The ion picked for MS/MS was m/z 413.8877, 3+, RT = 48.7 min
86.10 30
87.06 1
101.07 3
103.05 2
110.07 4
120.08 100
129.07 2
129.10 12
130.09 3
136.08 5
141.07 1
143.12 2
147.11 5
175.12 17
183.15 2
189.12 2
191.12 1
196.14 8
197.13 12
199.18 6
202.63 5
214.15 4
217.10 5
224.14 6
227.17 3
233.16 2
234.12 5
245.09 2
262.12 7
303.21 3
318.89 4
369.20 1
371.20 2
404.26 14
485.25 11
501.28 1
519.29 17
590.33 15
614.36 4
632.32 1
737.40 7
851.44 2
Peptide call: QLFNFADTKR [confident]
Mods: none
Chemical formula: C56H86N16O16
Theoretical neutral mass: 1238.6408 Da
Matched intensity: 74%
Cleavages seen: 8 of 9
Protein: Endoglucanase 10 (At1g75680, Q8LCP6)
Position in protein: 235-244
Precursor neutral mass: 1238.641 Da
Order taken from the database: L2-F3
Ion assignments:
y(1): 175.12
y(2): 303.21
y(3): 404.26
y(3)++: 202.63
y(4): 519.29
y(5): 590.33
y(6): 737.40
y(6)++: 369.20
y(7): 851.44
y(9)+++: 371.20
y(4)-H2O: 501.28
b(2)-H2O: 224.14
b(4)-H2O: 485.25
b(5)-H2O: 632.32
a(1): 101.07
a(2): 214.15
FN-CO internal: 234.12
FN internal: 262.12
immonium L/I: 86.10
immonium N: 87.06
immonium F: 120.08

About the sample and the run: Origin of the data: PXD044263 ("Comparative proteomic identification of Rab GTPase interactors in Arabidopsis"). The biological source of the sample is Arabidopsis thaliana. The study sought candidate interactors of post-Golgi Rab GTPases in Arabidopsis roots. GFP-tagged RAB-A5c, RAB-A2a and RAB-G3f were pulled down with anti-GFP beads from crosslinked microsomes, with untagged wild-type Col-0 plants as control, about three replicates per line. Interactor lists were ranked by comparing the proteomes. The sample: strain: Col-0; material: roots; treatment: naphthyl acetic acid; dose: 5 µM; time: 3 days after treatment (17 days growth); medium: 0.3x Murashige and Skoog, 1% sucrose, liquid; extract: anti-GFP co-immunoprecipitation of crosslinked microsomes. Digestion: trypsin. Instrument: Q Exactive.